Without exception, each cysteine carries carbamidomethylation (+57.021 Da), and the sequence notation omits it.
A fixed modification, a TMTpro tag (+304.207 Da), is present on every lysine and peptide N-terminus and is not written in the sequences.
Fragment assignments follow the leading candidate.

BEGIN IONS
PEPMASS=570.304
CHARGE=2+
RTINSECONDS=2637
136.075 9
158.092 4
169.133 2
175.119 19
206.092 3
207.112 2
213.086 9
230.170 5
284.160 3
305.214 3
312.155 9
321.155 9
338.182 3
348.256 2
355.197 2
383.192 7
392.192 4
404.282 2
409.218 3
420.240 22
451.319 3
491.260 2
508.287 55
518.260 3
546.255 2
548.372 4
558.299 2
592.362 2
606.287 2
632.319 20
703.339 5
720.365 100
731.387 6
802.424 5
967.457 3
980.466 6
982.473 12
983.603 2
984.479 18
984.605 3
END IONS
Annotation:
m/z 175.119: y1
m/z 338.182: y2
m/z 409.218: y3
m/z 508.287: y4
m/z 720.365: y6
m/z 420.240: b1
m/z 632.319: b3
m/z 731.387: b4
m/z 802.424: b5
m/z 158.092: y1-NH3
m/z 321.155: y2-NH3
m/z 392.192: y3-NH3
m/z 491.260: y4-NH3
m/z 606.287: y5-NH3
m/z 703.339: y6-NH3
m/z 213.086: internal-PD
m/z 312.155: internal-PDV
m/z 383.192: internal-PDVA
m/z 546.255: internal-PDVAY
m/z 136.075: imm Y
m/z 305.214: tag ion
Assignment: DPDVAYR
Posterior probability: 0.99
Modified residues: only the fixed ones
Monoisotopic mass: 1138.5943 Da
Bonds covered: 5 of 6
Taxon: Mus musculus

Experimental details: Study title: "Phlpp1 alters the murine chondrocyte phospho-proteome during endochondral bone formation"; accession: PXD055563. The sample analysed here came from Mus musculus. Recorded for this sample: material: chondrocytes; extract: total protein (unenriched); fraction: 11. Protease for the digest: trypsin. Recorded on Orbitrap Fusion Lumos.